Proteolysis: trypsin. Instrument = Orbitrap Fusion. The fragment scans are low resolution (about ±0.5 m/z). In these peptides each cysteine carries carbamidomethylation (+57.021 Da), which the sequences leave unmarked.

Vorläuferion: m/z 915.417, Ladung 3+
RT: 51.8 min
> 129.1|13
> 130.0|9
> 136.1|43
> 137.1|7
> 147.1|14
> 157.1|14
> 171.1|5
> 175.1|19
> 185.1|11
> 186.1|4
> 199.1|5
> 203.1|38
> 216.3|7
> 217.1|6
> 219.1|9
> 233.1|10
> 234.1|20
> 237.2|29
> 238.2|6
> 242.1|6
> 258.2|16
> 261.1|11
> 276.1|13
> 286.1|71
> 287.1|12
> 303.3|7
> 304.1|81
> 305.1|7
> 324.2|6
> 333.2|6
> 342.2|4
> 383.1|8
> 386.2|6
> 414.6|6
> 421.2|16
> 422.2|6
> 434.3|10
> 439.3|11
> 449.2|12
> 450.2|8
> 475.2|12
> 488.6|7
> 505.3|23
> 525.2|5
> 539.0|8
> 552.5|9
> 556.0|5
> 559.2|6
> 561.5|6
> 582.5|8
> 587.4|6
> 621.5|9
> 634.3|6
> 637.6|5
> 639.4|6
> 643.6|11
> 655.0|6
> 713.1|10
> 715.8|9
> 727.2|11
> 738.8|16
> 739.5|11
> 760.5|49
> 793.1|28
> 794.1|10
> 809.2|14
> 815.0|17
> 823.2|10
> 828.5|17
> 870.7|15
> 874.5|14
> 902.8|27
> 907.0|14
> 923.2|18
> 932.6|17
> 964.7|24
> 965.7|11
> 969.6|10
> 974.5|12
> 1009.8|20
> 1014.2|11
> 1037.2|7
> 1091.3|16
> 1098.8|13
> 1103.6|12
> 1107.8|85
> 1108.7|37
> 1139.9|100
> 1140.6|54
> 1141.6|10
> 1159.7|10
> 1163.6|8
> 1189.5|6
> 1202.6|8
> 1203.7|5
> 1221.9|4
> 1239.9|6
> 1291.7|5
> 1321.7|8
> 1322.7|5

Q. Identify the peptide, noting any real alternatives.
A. SDTYPYVDIREDDVTM(+15.99)GHEATVSK (prob. 99%)

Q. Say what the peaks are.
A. {"y20++": 1139.9, "b3": 304.1, "b3-H2O": 286.1, "y20+++": 760.5, "Y immonium": 136.1, "b2": 203.1, "y5": 505.3, "y2": 234.1, "y18++": 1009.8, "a2": 175.1, "y8": 828.5, "y19++": 1091.3, "y1": 147.1, "a3": 276.1, "y1-H2O": 129.1, "b4-H2O": 449.2, "b2-H2O": 185.1, "a4": 439.3, "y4": 434.3, "b11-H2O": 1321.7, "y10++": 539.0, "y6": 634.3, "y7++": 386.2, "y3": 333.2}

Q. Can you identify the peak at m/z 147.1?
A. The ion y1 gives the peak at m/z 147.1; it corresponds to the last residue (K), charge 1+.

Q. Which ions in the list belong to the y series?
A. y1, y2, y3, y4, y5, y6, y7, y8, y10, y18, y19 and y20.

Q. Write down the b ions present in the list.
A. b2 and b3.